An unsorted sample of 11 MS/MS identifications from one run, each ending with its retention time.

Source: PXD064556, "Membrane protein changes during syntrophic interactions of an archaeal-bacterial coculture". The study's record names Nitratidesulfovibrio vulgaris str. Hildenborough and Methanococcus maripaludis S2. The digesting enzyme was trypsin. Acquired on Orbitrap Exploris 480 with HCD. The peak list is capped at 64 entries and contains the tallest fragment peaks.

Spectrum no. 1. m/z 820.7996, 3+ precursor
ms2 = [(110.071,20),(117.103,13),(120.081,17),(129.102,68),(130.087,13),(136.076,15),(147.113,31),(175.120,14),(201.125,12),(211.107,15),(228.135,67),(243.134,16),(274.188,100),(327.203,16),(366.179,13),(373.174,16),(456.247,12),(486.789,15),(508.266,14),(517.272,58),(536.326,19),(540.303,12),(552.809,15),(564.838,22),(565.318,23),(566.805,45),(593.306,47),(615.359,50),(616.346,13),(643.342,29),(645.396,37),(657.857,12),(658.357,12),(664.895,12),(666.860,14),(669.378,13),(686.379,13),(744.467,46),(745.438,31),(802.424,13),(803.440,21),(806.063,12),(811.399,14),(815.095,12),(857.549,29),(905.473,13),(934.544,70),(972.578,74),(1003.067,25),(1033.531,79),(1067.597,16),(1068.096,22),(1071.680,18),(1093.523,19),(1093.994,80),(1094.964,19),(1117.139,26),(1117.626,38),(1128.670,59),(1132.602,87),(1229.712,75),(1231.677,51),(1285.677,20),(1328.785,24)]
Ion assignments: 147.113 is y1, 645.396 is y5, 744.467 is y6, 857.549 is y7, 972.578 is y8, 486.789 is y8(2+), 536.326 is y9(2+), 1128.670 is y10, 564.838 is y10(2+), 1229.712 is y11, 615.359 is y11(2+), 1328.785 is y12, 664.895 is y12(2+), 934.544 is y17(2+), 1003.067 is y18(2+), 1067.597 is y19(2+), 1117.139 is y20(2+), 228.135 is b2, 327.203 is b3, 456.247 is b4, 593.306 is b5, 803.440 is b7, 1033.531 is b9, 517.272 is b9(2+), 1132.602 is b10, 566.805 is b10(2+), 1231.677 is b11, 616.346 is b11(2+), 666.860 is b12(2+), 802.424 is b15(2+), 129.102 is y1-H2O, 130.087 is y1-NH3, 211.107 is b2-NH3, 508.266 is b9-H2O(2+), 657.857 is b12-H2O(2+), 658.357 is b12-NH3(2+), 201.125 is internal VT, 366.179 is internal VEH, 373.174 is internal TGVD, 540.303 is internal PITEV, 110.071 is Imm-H, 1068.096 is y19(2+) isotope
ID: VQVEHPITEVVTGVDIVKEQIK [confident]
Recorded at 33.5 min

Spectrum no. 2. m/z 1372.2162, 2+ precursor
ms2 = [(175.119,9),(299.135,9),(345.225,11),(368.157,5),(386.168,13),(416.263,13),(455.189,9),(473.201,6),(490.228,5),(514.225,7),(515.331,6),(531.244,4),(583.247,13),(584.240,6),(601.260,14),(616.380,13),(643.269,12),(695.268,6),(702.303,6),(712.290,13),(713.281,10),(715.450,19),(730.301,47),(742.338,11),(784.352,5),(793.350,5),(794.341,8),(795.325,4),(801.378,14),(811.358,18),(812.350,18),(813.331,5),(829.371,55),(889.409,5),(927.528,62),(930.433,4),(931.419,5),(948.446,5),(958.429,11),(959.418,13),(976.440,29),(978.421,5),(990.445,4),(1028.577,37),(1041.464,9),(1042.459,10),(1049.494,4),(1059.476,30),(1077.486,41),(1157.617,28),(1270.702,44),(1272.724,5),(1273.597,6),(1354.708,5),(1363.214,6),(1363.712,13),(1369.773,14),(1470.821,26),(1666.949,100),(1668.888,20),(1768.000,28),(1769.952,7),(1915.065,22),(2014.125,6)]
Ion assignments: 175.119 is y1, 345.225 is y3, 416.263 is y4, 515.331 is y5, 616.380 is y6, 715.450 is y7, 927.528 is y9, 1028.577 is y10, 1157.617 is y11, 1270.702 is y12, 1369.773 is y13, 1470.821 is y14, 1666.949 is y16, 1768.000 is y17, 1915.065 is y18, 2014.125 is y19, 299.135 is b3, 386.168 is b4, 473.201 is b5, 601.260 is b6, 730.301 is b7, 829.371 is b8, 976.440 is b9, 1077.486 is b10, 368.157 is b4-H2O, 455.189 is b5-H2O, 583.247 is b6-H2O, 712.290 is b7-H2O, 713.281 is b7-NH3, 811.358 is b8-H2O, 812.350 is b8-NH3, 958.429 is b9-H2O, 959.418 is b9-NH3, 1059.476 is b10-H2O, 702.303 is a7, 801.378 is a8, 948.446 is a9, 1049.494 is a10, 1363.214 is prec-H2O(2+), 1363.712 is prec-NH3(2+), 514.225 is internal PNSSQ, 643.269 is internal PNSSQE
ID: SPNSSQEVFTPVTVLETPDVTVAGIR [confident]
Recorded at 41.3 min

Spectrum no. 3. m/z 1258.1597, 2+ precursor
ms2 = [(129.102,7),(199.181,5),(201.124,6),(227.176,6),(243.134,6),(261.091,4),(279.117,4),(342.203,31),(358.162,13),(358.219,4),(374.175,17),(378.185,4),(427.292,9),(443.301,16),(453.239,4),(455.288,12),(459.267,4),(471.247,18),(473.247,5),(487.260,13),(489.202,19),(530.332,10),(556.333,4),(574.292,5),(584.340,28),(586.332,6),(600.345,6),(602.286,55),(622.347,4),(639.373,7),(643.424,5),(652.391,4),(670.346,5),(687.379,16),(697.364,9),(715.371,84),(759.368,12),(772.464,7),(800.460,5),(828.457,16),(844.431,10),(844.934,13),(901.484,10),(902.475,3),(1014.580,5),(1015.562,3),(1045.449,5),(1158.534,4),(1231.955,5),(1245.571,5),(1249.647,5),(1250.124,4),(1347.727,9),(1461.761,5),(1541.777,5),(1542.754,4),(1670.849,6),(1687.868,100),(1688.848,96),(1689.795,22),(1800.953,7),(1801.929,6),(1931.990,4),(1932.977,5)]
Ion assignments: 443.301 is y4, 530.332 is y5, 643.424 is y6, 772.464 is y7, 901.484 is y8, 1014.580 is y9, 1347.727 is y12, 1461.761 is y13, 1687.868 is y15, 844.431 is y15(2+), 1800.953 is y16, 1931.990 is y17, 227.176 is b2, 342.203 is b3, 455.288 is b4, 584.340 is b5, 715.371 is b6, 828.457 is b7, 129.102 is y1-H2O, 201.124 is y2-NH3, 1670.849 is y15-NH3, 697.364 is b6-H2O, 199.181 is a2, 427.292 is a4, 556.333 is a5, 687.379 is a6, 800.460 is a7, 1249.647 is prec-NH3(2+), 243.134 is internal IE, 261.091 is internal EM, 358.162 is internal DIE, 374.175 is internal IEM, 471.247 is internal LDIE, 487.260 is internal IEMI, 489.202 is internal DIEM, 844.934 is y15(2+) isotope
ID: ILDIEMIPENGFELEELSPKAK [confident]
Recorded at 41.7 min

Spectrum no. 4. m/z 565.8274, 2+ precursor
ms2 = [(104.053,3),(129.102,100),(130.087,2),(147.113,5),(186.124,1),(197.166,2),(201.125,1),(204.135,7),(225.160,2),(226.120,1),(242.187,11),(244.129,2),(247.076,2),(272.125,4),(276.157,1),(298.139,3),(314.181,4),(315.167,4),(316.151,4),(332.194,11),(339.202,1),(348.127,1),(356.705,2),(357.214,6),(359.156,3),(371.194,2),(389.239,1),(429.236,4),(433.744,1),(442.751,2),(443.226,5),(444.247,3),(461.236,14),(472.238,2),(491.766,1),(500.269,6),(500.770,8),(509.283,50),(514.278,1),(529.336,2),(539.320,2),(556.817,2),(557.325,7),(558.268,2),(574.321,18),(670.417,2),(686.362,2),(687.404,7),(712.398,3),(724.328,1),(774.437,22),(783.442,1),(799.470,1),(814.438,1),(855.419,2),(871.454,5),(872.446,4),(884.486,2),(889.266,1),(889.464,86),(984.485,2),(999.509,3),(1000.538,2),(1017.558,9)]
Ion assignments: 147.113 is y1, 204.135 is y2, 332.194 is y3, 461.236 is y4, 574.321 is y5, 687.404 is y6, 774.437 is y7, 889.464 is y8, 1017.558 is y9, 509.283 is y9(2+), 242.187 is b2, 357.214 is b3, 444.247 is b4, 557.325 is b5, 670.417 is b6, 129.102 is y1-H2O, 130.087 is y1-NH3, 186.124 is y2-H2O, 314.181 is y3-H2O, 315.167 is y3-NH3, 443.226 is y4-H2O, 871.454 is y8-H2O, 872.446 is y8-NH3, 1000.538 is y9-NH3, 500.770 is y9-NH3(2+), 225.160 is b2-NH3, 339.202 is b3-H2O, 539.320 is b5-H2O, 529.336 is a5, 556.817 is prec-H2O(2+), 201.125 is internal SI, 244.129 is internal KD, 298.139 is internal DSI-H2O, 316.151 is internal DSI, 371.194 is internal IEQ, 429.236 is internal DSII
ID: IKDSIIEQGK [confident]
Recorded at 12.0 min

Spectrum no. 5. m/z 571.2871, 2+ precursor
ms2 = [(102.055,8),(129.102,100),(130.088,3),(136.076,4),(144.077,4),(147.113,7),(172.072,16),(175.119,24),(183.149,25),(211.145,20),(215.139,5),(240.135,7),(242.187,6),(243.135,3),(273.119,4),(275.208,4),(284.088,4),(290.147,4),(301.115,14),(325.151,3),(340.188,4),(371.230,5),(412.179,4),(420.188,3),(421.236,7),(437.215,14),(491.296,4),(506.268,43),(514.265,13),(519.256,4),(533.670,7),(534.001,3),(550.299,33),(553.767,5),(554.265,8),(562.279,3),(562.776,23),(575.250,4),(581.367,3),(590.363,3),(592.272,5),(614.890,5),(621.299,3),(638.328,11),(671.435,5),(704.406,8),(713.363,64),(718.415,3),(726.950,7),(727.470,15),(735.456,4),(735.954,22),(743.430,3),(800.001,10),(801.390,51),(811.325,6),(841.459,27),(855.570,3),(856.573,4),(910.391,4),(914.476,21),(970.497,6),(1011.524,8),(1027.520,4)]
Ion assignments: 175.119 is y1, 290.147 is y2, 437.215 is y3, 550.299 is y4, 713.363 is y5, 841.459 is y6, 421.236 is y6(2+), 970.497 is y7, 1027.520 is y8, 514.265 is y8(2+), 172.072 is b2, 301.115 is b3, 592.272 is b5, 420.188 is y3-NH3, 284.088 is b3-NH3, 412.179 is b4-NH3, 575.250 is b5-NH3, 144.077 is a2, 273.119 is a3, 562.279 is prec-H2O(2+), 562.776 is prec-NH3(2+), 102.055 is Imm-E, 136.076 is Imm-Y
ID: NGEKYLFDR [confident]
Probable second peptide in the scan: IKEIASTLKPLEIKK (3+, m/z 571.03): 147.113 is y1, 242.187 is b2, 275.208 is y2, 371.230 is b3, 727.470 is y6, 743.430 is b7, 855.570 is y7
Recorded at 18.8 min

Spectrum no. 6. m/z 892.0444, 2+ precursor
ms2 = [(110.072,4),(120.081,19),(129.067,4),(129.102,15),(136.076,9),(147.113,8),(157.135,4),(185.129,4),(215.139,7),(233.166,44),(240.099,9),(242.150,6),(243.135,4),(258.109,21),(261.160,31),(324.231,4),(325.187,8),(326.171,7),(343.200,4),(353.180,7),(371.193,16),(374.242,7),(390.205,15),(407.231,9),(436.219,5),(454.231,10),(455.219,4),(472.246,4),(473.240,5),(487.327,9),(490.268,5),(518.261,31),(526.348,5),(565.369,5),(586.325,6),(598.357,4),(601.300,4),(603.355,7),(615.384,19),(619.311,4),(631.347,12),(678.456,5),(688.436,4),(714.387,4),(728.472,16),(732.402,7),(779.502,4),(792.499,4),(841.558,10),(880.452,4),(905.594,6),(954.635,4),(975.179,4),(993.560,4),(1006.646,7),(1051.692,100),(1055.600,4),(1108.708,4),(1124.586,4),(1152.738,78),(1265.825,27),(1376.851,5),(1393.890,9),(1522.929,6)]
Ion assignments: 147.113 is y1, 374.242 is y3, 487.327 is y4, 615.384 is y5, 728.472 is y6, 841.558 is y7, 954.635 is y8, 1051.692 is y9, 526.348 is y9(2+), 1152.738 is y10, 1265.825 is y11, 1393.890 is y12, 1522.929 is y13, 261.160 is b2, 390.205 is b3, 518.261 is b4, 631.347 is b5, 732.402 is b6, 1055.600 is b9, 129.102 is y1-H2O, 598.357 is y5-NH3, 1376.851 is y12-NH3, 688.436 is y12-H2O(2+), 714.387 is b6-H2O, 233.166 is a2, 490.268 is a4, 603.355 is a5, 215.139 is internal IT, 240.099 is internal EQ-H2O, 242.150 is internal QI, 243.135 is internal IE, 258.109 is internal EQ, 324.231 is internal PLL, 325.187 is internal QIT-H2O, 343.200 is internal QIT, 353.180 is internal IEQ-H2O, 371.193 is internal IEQ, 472.246 is internal EQIT, 678.456 is internal PLLIQL, 120.081 is Imm-F
ID: FIEQITPLLIQLNIK [confident]
Recorded at 48.1 min

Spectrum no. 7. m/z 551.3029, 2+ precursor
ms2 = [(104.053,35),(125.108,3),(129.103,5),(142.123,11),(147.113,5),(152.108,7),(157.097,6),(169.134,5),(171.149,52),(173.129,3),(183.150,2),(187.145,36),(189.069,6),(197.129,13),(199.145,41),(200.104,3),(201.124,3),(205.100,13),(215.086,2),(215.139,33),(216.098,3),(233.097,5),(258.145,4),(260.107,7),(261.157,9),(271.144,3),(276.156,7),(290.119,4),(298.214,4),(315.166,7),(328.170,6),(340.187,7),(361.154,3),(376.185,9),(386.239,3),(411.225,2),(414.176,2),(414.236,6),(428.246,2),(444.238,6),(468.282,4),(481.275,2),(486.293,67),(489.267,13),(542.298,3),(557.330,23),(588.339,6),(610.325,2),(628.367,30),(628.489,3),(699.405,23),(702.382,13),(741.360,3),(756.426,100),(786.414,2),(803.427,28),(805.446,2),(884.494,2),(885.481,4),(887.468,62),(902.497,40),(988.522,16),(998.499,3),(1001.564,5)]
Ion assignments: 147.113 is y1, 276.156 is y2, 486.293 is y4, 557.330 is y5, 628.367 is y6, 699.405 is y7, 756.426 is y8, 887.468 is y9, 444.238 is y9(2+), 988.522 is y10, 215.139 is b2, 129.103 is y1-H2O, 258.145 is y2-H2O, 468.282 is y4-H2O, 197.129 is b2-H2O, 328.170 is b3-H2O, 187.145 is a2, 542.298 is prec-H2O(2+), 189.069 is internal MG, 200.104 is internal GAA, 205.100 is internal TM-CO, 215.086 is internal TM-H2O, 233.097 is internal TM, 260.107 is internal MGA, 290.119 is internal TMG, 340.187 is internal PIE, 361.154 is internal TMGA, 411.225 is internal APIE, 104.053 is Imm-M
ID: LTMGAAAPIEK [confident]
Probable second peptide in the scan: VVVTNVIDNK (2+, m/z 550.82): 199.145 is b2, 261.157 is y2, 298.214 is b3, 376.185 is y3, 489.267 is y4, 588.339 is y5, 702.382 is y6, 803.427 is y7, 902.497 is y8, 1001.564 is y9
Recorded at 18.9 min

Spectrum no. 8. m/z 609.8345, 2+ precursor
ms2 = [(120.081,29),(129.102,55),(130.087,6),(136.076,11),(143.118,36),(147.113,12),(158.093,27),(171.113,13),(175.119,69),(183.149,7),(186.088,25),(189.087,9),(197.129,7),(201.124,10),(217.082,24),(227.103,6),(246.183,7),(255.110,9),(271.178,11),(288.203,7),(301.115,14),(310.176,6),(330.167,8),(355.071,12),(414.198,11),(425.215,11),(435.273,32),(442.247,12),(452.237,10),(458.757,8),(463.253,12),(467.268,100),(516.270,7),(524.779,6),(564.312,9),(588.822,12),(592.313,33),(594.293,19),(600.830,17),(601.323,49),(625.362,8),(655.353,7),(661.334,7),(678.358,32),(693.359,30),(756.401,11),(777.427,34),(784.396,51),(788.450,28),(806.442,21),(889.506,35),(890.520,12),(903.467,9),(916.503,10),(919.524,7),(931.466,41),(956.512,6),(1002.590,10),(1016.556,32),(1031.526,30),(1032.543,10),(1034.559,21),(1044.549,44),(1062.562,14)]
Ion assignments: 175.119 is y1, 288.203 is y2, 435.273 is y3, 564.312 is y4, 678.358 is y5, 777.427 is y6, 467.268 is y7(2+), 524.779 is y8(2+), 171.113 is b2, 655.353 is b6, 784.396 is b7, 931.466 is b8, 1044.549 is b9, 158.093 is y1-NH3, 271.178 is y2-NH3, 661.334 is y5-NH3, 916.503 is y7-NH3, 458.757 is y7-NH3(2+), 1031.526 is y8-NH3, 516.270 is y8-NH3(2+), 425.215 is b4-NH3, 143.118 is a2, 756.401 is a7, 903.467 is a8, 1016.556 is a9, 600.830 is prec-H2O(2+), 601.323 is prec-NH3(2+), 120.081 is Imm-F
ID: GLDRVNEFLR [confident]
Probable second peptide in the scan: NADLIVMGTTGK (2+, m/z 610.32): 147.113 is y1, 186.088 is b2, 301.115 is b3, 414.198 is b4, 463.253 is y5, 594.293 is y6, 693.359 is y7, 806.442 is y8, 919.524 is y9, 1034.559 is y10
Recorded at 25.3 min

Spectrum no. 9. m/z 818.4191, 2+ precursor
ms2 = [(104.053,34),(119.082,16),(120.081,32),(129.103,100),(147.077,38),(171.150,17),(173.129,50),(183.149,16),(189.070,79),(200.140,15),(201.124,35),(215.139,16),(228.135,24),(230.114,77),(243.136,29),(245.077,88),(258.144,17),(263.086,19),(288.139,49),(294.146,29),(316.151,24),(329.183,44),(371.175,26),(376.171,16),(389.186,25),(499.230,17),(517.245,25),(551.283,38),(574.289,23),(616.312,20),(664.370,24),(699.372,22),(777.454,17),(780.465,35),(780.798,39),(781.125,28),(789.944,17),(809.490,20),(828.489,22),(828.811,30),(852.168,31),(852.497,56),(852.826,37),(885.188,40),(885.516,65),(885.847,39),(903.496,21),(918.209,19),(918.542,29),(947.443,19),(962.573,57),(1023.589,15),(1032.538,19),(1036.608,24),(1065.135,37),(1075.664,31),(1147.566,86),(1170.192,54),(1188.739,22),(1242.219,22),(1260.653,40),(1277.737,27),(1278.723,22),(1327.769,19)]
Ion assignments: 263.086 is y2, 376.171 is y3, 201.124 is b2, 316.151 is b3, 903.496 is b8, 1032.538 is b9, 1147.566 is b10, 574.289 is b10(2+), 1260.653 is b11, 245.077 is y2-H2O, 173.129 is a2, 120.081 is Imm-F
ID: SIDFVNKVEDIIED [fairly confident]
Recorded at 42.7 min

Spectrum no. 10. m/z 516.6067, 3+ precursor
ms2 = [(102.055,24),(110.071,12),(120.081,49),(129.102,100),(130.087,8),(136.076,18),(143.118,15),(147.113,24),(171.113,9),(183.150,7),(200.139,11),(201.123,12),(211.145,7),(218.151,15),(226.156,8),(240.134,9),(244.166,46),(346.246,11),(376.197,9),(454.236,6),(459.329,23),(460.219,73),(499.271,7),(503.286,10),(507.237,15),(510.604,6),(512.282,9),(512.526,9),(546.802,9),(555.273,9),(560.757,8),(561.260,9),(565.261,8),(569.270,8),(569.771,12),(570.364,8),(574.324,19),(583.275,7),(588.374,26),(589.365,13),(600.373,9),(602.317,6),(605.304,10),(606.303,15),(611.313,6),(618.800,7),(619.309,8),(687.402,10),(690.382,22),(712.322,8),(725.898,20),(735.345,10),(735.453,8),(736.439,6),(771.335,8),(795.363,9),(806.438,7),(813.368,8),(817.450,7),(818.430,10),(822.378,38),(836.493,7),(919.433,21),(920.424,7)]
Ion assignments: 147.113 is y1, 346.246 is y3, 459.329 is y4, 588.374 is y5, 735.453 is y6, 836.493 is y7, 605.304 is y10(2+), 240.134 is b2, 454.236 is b4, 583.275 is b5, 712.322 is b6, 813.368 is b7, 129.102 is y1-H2O, 130.087 is y1-NH3, 570.364 is y5-H2O, 565.261 is b5-H2O, 795.363 is b7-H2O, 510.604 is prec-H2O(3+), 102.055 is Imm-E, 120.081 is Imm-F
ID: (-17.03)-QKVDEETFEIAKK [fairly confident] / (-17.03)-QKVDEETFEIKAK [doubtful]
Probable second peptide in the scan: IPSEVMGGSR (2+, m/z 516.76): 211.145 is b2, 376.197 is y4, 507.237 is y5, 606.303 is y6, 735.345 is y7, 822.378 is y8, 919.433 is y9
Recorded at 15.4 min

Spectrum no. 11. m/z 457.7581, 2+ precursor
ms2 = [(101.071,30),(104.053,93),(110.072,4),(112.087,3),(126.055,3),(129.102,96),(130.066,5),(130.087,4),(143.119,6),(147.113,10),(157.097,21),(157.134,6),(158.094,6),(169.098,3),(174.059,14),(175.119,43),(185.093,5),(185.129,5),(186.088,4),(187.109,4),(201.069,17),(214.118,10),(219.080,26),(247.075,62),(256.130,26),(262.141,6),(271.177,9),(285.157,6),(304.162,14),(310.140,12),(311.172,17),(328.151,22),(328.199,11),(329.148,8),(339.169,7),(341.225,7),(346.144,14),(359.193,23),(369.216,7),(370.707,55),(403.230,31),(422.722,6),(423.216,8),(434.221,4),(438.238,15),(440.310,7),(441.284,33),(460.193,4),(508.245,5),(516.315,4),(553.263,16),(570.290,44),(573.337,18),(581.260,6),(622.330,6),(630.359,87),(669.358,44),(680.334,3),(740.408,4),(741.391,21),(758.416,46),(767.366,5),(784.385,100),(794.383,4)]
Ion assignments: 175.119 is y1, 304.162 is y2, 403.230 is y3, 516.315 is y4, 573.337 is y5, 630.359 is y6, 758.416 is y7, 157.097 is b2, 285.157 is b3, 158.094 is y1-NH3, 741.391 is y7-NH3, 370.707 is y7-H2O(2+), 129.102 is a2, 101.071 is Imm-Q, 112.087 is Imm-R-NH3
ID: GVQGGIVER [confident]
Probable second peptide in the scan: MDVNPPDK (2+, m/z 458.22): 147.113 is y1, 247.075 is b2, 262.141 is y2, 346.144 is b3, 359.193 is y3, 570.290 is y5, 669.358 is y6, 784.385 is y7
Recorded at 11.7 min